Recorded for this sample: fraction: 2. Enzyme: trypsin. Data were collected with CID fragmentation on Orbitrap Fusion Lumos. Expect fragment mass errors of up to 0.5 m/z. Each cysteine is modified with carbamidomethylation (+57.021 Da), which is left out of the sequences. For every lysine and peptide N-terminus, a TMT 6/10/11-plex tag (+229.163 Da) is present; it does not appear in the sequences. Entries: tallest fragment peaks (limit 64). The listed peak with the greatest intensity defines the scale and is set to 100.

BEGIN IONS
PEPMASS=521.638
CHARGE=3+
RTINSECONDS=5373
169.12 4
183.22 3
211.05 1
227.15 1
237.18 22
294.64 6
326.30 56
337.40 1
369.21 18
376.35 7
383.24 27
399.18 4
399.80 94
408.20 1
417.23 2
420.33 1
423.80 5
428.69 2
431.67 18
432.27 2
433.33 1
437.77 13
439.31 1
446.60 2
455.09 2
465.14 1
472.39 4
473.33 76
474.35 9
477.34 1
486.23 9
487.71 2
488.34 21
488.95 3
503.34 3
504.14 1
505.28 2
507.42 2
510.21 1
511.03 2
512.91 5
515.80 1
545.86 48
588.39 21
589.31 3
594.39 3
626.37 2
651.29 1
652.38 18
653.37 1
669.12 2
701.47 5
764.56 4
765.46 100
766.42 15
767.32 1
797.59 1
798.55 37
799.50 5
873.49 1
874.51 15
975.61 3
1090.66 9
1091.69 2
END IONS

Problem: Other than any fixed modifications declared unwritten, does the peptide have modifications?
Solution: Yep: oxidation on M3.

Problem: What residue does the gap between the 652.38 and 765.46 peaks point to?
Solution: Subtraction gives 113.08, which matches the residue mass of leucine or isoleucine (L/I) (113.08).

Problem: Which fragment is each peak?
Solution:
- y1 +K, 376.35
- y2 +P, 473.33
- y2^2, 237.18
- y3 +D, 588.39
- y3^2, 294.64
- y4 +L, 701.47
- y5 +P, 798.55
- y5^2, 399.80
- b2 +FQ, 505.28
- b3 +M(ox), 652.38
- b4 +I, 765.46
- b4^2, 383.24
- b5^2 +P, 431.67
- b6 +L, 975.61
- b7 +D, 1090.66
- b7^2, 545.86
- b6^2 or b2-NH3, 488.34
- y2 isotope, 474.35
- y3 isotope, 589.31
- b3 isotope, 653.37
- b4 isotope, 766.42
- y5 isotope, 799.50
- b7 isotope, 1091.69

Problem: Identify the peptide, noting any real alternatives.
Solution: FQM(ox)IPLDPK
P(correct): 0.99
Lower-ranked matches: none close

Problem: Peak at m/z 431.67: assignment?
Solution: You are looking at b5^2 at m/z 431.67, which corresponds to the first 5 residues (FQMIP), charge 2+.